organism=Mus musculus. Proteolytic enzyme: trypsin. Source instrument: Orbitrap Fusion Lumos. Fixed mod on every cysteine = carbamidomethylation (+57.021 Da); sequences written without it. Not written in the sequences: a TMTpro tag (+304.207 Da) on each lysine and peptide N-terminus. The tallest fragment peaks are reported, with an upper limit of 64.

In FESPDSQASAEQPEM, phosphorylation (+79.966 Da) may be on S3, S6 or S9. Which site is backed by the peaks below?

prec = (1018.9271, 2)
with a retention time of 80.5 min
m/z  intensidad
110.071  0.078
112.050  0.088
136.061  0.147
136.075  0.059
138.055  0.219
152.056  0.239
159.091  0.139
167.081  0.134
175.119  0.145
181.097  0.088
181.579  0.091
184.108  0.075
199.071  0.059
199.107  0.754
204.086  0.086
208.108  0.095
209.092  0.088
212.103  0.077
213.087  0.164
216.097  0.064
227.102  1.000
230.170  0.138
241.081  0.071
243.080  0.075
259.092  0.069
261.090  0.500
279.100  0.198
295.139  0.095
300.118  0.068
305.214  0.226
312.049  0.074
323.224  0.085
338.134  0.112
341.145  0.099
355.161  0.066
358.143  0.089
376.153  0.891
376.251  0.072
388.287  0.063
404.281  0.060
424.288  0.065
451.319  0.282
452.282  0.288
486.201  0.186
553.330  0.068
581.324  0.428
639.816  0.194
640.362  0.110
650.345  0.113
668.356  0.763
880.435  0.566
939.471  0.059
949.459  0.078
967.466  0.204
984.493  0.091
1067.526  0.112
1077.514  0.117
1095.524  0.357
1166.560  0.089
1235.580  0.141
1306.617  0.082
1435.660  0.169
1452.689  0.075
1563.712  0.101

The site of modification is S9; the peptide is FESPDSQAS[Phospho]AEQPEM. b(6) at 967.466, b(7) at 1095.524 and b(8) at 1166.560 can be matched with the modification on S9, but not with it on S6. The fragment evidence, b(3) at 668.356, b(5) at 880.435 and b(7) at 1095.524, agrees with S9 but not with S3.

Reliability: firm, 99%
Ion assignments:
199.107 → internal PE-CO
209.092 → internal PE-H2O
213.087 → internal PD
216.097 → internal SQ
227.102 → internal PE
261.090 → y(2)-H2O
279.100 → y(2)
300.118 → internal SPD
305.214 → cleaved tag
355.161 → internal EQP
358.143 → y(3)-H2O
376.153 → y(3)
424.288 → a(1)
452.282 → b(1)
486.201 → y(4)-H2O
553.330 → a(2)
581.324 → b(2)
640.362 → a(3)
650.345 → b(3)-H2O
668.356 → b(3)
880.435 → b(5)
939.471 → a(6)
949.459 → b(6)-H2O
967.466 → b(6)
1067.526 → a(7)
1077.514 → b(7)-H2O
1095.524 → b(7)
1166.560 → b(8)
1235.580 → b(9)-H3PO4
1306.617 → b(10)-H3PO4
1435.660 → b(11)-H3PO4
1563.712 → b(12)-H3PO4